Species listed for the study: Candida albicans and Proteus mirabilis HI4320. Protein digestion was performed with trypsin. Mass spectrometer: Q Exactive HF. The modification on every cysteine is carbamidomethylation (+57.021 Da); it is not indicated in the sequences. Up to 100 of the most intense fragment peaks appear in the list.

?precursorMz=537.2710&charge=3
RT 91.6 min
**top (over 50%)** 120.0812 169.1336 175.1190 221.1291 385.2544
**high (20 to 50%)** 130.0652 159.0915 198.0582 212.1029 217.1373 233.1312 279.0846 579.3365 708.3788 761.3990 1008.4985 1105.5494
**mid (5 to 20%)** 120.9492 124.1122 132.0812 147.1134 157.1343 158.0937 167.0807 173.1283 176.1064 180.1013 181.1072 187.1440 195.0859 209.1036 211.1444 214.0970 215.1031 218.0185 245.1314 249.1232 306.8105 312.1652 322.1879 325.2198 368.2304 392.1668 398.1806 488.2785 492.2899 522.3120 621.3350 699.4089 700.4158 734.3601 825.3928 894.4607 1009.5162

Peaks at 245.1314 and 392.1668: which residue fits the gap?
A difference of 147.0354 is observed; it matches methionine (M) with oxidation, residue mass 147.0354.

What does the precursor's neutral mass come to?
1608.791 Da [(m/z − 1.00728) × 3].

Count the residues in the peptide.
Residues: 13.

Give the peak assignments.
{"y1": 175.1190, "y3": 385.2544, "y4": 522.3120, "y5": 579.3365, "y6": 708.3788, "y7": 894.4607, "y8": 1008.4985, "y9": 1105.5494, "b2": 245.1314, "b3": 392.1668, "y1-NH3": 158.0937, "y3-NH3": 368.2304, "a2": 217.1373, "internal PNW": 398.1806, "imm W": 159.0915}

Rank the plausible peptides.
1) IMM[+15.9949]LPNWEGHPLR [0.95]

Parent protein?
NADH-quinone oxidoreductase subunit C/D (nuoC, B4EZC8, Proteus mirabilis), residues 157 to 169.

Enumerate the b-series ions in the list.
b2 and b3.

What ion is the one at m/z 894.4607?
The signal at m/z 894.4607 corresponds to y7, namely the last 7 residues (WEGHPLR), charge 1+.

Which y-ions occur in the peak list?
y1, y3, y4, y5, y6, y7, y8 and y9.